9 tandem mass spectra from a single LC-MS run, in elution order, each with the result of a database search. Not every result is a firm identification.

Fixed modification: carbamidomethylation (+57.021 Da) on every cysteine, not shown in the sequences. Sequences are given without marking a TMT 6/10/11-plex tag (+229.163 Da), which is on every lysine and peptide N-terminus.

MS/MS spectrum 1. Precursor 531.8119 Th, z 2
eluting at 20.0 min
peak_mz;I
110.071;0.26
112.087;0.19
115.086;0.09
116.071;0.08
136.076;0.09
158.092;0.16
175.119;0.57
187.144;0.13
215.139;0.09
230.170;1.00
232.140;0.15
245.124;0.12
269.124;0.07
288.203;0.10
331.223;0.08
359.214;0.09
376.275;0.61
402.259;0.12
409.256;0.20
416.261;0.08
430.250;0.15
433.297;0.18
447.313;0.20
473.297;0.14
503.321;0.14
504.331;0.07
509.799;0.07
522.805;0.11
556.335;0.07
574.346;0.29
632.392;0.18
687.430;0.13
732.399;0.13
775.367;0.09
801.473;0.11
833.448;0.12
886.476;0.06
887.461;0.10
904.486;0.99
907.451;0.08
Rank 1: TAATLNSR
P(correct): 90%
Next best: none found
Error: +5.7 ppm; Backbone bonds with an ion: 7 of 7; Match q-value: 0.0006; Precursor neutral mass: 1061.609 Da; Order not fixed by the main ion series: none
Annotated peaks:
immonium R-NH3 112.087
y1-NH3 158.092
y1 175.119
y2-NH3 245.124
b1 331.223
b2 402.259
b3 473.297
parent-H2O^2 522.805
b4-H2O 556.335
b4 574.346
b5 687.430
y7 732.399
b6 801.473

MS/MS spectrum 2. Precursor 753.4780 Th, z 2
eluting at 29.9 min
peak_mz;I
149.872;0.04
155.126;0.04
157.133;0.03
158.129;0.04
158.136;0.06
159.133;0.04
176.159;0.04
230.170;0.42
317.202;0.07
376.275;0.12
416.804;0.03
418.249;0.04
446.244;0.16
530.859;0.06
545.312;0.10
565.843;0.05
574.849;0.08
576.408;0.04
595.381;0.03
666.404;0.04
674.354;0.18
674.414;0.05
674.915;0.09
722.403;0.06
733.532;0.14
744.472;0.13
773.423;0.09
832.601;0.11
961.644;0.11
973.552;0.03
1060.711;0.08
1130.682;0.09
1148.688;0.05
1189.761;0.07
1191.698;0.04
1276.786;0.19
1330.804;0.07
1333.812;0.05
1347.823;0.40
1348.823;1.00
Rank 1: SEVEVKK
P(correct): 99%
Next best: none found
Error: -1.2 ppm; Backbone bonds with an ion: 6 of 6; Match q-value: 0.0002; Precursor neutral mass: 1504.941 Da; Order not fixed by the main ion series: none
Annotated peaks:
tag ion 230.170
b1 317.202
y1 376.275
a2 418.249
b2 446.244
y5^2 530.859
b3 545.312
b6^2 565.843
y6^2 595.381
b4 674.354
y2 733.532
parent-H2O^2 744.472
b5 773.423
y3 832.601
y4 961.644
y5 1060.711
b6 1130.682
y6 1189.761

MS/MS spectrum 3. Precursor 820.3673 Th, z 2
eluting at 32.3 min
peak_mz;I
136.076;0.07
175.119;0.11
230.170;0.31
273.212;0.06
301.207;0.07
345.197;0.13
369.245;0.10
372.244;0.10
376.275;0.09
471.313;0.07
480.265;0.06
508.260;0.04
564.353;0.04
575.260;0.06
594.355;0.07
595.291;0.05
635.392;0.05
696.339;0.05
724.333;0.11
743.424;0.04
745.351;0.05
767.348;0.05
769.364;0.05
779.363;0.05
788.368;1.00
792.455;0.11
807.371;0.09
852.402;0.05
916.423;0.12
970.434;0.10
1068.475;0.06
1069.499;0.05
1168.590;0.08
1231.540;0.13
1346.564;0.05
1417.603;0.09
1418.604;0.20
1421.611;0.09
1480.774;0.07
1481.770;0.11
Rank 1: DYSEM[Oxidation]YVTCAR
P(correct): 90%
Next best: none found
Error: -1.2 ppm; Backbone bonds with an ion: 6 of 10; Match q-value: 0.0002; Precursor neutral mass: 1638.720 Da; Order not fixed by the main ion series: Y6-A10
Annotated peaks:
immonium Y 136.076
y1 175.119
tag ion 230.170
b1 345.197
a2 480.265
b2 508.260
b3 595.291
a4 696.339
b4 724.333
y6 769.364
parent-CH4SO^2 788.368
b5-CH4SO 807.371
y7-CH4SO 852.402
b6-CH4SO 970.434
y9-CH4SO 1068.475
b7-CH4SO 1069.499
y10-CH4SO 1231.540

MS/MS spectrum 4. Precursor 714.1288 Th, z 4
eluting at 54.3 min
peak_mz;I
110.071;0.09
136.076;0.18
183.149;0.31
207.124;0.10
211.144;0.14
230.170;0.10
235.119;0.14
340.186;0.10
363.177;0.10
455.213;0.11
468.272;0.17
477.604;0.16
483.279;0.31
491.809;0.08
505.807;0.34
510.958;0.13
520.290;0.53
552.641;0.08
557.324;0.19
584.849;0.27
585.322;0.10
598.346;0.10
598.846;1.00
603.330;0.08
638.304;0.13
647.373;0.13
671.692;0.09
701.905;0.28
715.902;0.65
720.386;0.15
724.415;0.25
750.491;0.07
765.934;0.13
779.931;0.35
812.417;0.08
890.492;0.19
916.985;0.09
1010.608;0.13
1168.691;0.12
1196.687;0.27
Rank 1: QAQYLGMPINGPFKPDHYRY
P(correct): 90%
Next best: none found
Error: +0.8 ppm; Backbone bonds with an ion: 5 of 19; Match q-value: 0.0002; Precursor neutral mass: 2852.486 Da; Order not fixed by the main ion series: Q1-Q3, L5-G6, P8-D16, H17-Y20
Annotated peaks:
immonium H 110.071
immonium Y 136.076
tag ion 230.170
b3 557.324
y4 638.304
b4 720.386
b6 890.492
y13^2 916.985

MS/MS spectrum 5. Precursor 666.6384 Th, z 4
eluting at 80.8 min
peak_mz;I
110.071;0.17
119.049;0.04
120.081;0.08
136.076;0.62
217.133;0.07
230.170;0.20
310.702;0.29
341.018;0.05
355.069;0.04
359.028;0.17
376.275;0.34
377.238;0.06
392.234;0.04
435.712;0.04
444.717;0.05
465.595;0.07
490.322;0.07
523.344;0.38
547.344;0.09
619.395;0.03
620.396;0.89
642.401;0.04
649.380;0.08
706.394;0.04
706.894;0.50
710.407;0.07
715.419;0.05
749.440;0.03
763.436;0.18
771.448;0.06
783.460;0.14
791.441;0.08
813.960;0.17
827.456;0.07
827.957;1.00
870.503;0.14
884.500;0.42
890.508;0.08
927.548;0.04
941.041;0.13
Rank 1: FLGYTEKDLELLYPFK
P(correct): 99%
Next best: none found
Error: +0.5 ppm; Backbone bonds with an ion: 13 of 15; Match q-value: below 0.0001; Precursor neutral mass: 2662.524 Da; Order not fixed by the main ion series: T5-K7
Annotated peaks:
immonium F 120.081
immonium Y 136.076
tag ion 230.170
y3^2 310.702
y1 376.275
b1 377.238
y4^2 392.234
b2 490.322
y2 523.344
b3 547.344
y3 620.396
b7^2 649.380
b8^2 706.894
b4 710.407
EKDL internal 715.419
b9^2 763.436
y4 783.460
b10^2 827.957
b11^2 884.500
b12^2 941.041

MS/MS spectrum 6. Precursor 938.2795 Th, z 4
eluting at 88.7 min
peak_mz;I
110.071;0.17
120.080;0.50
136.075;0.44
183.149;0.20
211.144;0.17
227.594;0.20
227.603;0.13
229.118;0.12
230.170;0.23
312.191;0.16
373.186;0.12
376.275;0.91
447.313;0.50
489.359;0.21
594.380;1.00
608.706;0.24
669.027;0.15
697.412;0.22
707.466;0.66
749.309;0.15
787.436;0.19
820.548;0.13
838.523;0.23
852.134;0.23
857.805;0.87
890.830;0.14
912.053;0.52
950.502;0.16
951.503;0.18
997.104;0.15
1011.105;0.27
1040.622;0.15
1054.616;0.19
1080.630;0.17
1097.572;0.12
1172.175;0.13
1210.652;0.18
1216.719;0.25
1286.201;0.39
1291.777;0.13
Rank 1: KSPGLKFETFPTSFSNDVMEIIFAK
P(correct): 90%
Next best: none found
Error: -1.0 ppm; Backbone bonds with an ion: 11 of 24; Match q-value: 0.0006; Precursor neutral mass: 3749.089 Da; Order not fixed by the main ion series: K1-T9, P11-T12, F14-D17, M19-E20
Annotated peaks:
immonium F 120.080
tag ion 230.170
y1 376.275
y2 447.313
y3 594.380
y4 707.466
y5 820.548
b9^2 838.523
b17^3 857.805
b18^3 890.830
b10^2 912.053
b12^2 1011.105
b13^2 1054.616
y7 1080.630
b17^2 1286.201

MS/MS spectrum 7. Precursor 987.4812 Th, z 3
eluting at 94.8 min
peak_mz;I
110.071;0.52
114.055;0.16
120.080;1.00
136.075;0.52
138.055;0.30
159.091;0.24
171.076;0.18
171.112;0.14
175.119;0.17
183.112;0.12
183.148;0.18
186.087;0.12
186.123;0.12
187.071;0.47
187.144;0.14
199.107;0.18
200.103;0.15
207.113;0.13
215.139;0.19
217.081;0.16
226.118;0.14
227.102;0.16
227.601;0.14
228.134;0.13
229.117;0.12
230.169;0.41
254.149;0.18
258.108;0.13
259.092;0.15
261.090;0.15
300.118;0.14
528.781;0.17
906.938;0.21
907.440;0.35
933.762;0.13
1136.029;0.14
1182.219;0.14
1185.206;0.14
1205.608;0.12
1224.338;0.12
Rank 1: APPTYDTVMEMEYLDMVLNETLR
P(correct): 60%
Next best: none found
Precursor neutral mass: 2959.422 Da
Annotated peaks:
immonium Y 136.075
y1 175.119
y3-H2O^2 186.123
tag ion 230.169
b9 1205.608

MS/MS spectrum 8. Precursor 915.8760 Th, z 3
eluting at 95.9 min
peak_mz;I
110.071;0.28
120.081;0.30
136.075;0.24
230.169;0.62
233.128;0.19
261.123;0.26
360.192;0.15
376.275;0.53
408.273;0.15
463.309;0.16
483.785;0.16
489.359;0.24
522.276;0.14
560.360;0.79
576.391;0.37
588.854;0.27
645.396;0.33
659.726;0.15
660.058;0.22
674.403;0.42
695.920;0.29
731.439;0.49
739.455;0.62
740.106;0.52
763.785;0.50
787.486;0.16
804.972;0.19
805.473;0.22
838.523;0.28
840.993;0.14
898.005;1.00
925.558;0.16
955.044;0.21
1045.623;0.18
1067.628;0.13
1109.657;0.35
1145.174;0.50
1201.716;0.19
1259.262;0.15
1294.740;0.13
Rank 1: YESKPLLTAFADIVYSLK
P(correct): 99%
Next best: none found
Error: +3.2 ppm; Backbone bonds with an ion: 13 of 17; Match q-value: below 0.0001; Precursor neutral mass: 2744.606 Da; Order not fixed by the main ion series: Y1-E2, S3-K4, P5-L6, A11-D12
Annotated peaks:
immonium F 120.081
immonium Y 136.075
tag ion 230.169
y1 376.275
b4^2 483.785
y2 489.359
b2 522.276
y3 576.391
b6^2 588.854
b7^2 645.396
b8^2 695.920
b9^2 731.439
y4 739.455
b10^2 804.972
b10^2 M+1 805.473
y5 838.523
b12^2 898.005

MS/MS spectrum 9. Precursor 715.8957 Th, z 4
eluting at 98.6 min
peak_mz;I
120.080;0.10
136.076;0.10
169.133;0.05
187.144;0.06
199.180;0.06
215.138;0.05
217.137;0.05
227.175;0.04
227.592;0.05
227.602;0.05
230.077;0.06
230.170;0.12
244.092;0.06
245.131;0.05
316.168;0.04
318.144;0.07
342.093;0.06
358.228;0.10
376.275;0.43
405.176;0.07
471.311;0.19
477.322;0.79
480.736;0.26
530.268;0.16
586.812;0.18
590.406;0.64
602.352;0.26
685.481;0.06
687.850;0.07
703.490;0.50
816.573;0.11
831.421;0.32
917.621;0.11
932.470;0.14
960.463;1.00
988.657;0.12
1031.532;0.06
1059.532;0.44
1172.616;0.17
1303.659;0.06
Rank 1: QLMDNEVLMAFTSYATIILTK
P(correct): 99%
Next best: none found
Error: +0.2 ppm; Backbone bonds with an ion: 15 of 20; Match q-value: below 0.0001; Precursor neutral mass: 2859.554 Da; Order not fixed by the main ion series: D4-N5, A10-Y14
Annotated peaks:
immonium F 120.080
immonium Y 136.076
TI-CO internal 187.144
II-CO internal 199.180
TI internal 215.138
LM-CO internal 217.137
II internal 227.175
DN internal 230.077
tag ion 230.170
NE internal 244.092
LM internal 245.131
LMA internal 316.168
b1 358.228
y1 376.275
b2 471.311
y2 477.322
y3 590.406
b3 602.352
y4-H2O 685.481
y4 703.490
y5 816.573
b5 831.421
y6 917.621
a6 932.470
b6 960.463
y7 988.657
a7 1031.532
b7 1059.532
b8 1172.616
b9 1303.659

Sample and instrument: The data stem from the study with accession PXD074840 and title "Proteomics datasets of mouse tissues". The sample was sourced from Mus musculus. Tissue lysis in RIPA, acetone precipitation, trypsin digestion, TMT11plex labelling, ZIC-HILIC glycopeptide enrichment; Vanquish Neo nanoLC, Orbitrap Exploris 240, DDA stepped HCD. For digestion, trypsin was used. Instrument: Orbitrap Exploris 240, HCD.